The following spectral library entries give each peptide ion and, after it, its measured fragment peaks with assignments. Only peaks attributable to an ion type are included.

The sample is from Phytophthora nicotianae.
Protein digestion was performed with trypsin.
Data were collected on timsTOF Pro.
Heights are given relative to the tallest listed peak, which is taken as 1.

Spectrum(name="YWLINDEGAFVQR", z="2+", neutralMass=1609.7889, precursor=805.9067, productMz=np.array([350.150, 402.244, 463.233, 509.247, 548.329, 576.321, 677.376, 921.446, 1017.476, 1035.490, 1062.495, 1148.576, 1261.663, 1610.796]), intensity=np.array([0.31, 0.04, 0.33, 0.04, 0.05, 0.11, 0.16, 0.23, 0.05, 0.75, 0.09, 0.32, 0.41, 1.00]), ann=["b2", "y3", "b3", "y9-H2O 2+", "a4", "b4", "y6", "y8", "y9-H2O", "y9", "b9", "y10", "y11", "precursor"])
ID confidence: 99%